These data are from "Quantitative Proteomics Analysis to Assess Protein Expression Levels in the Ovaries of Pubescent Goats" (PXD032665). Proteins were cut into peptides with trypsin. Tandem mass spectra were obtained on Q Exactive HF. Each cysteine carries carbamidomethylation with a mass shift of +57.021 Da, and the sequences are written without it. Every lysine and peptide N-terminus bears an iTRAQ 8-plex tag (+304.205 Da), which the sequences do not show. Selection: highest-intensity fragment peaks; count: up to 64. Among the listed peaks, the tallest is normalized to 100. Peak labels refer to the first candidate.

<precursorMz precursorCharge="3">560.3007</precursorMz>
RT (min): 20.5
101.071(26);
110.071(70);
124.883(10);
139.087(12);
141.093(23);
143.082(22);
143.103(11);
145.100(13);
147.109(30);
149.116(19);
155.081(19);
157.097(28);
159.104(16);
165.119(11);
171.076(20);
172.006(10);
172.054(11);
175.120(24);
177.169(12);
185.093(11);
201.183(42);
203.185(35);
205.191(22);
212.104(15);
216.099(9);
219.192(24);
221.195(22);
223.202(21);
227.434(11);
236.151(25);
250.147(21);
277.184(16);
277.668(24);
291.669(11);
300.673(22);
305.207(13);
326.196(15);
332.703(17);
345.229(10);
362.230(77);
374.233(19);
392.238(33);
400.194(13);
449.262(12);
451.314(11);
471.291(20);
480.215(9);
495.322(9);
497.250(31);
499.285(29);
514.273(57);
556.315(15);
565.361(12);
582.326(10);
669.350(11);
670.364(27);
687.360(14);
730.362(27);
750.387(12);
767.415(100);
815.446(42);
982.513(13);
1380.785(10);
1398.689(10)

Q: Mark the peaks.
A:
immonium Q: 101.07
immonium H: 110.07
y1: 175.12
b2++: 250.15
b3-H2O++: 291.67
b3++: 300.67
b1: 362.23
y3-NH3: 400.19
a2: 471.29
y4-NH3: 497.25
b2: 499.29
y4: 514.27
b3-H2O: 582.33
y6: 670.36
y7-NH3: 750.39
y7: 767.42
y9: 982.51

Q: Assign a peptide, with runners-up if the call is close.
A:
1. GHTPSQPGVPNQR (prob. 99%)

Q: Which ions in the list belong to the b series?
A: b1, b2 and b3.

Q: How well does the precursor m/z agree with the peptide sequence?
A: theoretical_mz=560.3024; error=-3.0 ppm.

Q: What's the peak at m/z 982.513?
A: That peak, m/z 982.513, is y9: the last 9 residues (SQPGVPNQR), charge 1+.

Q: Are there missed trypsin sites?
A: Missed sites: 0.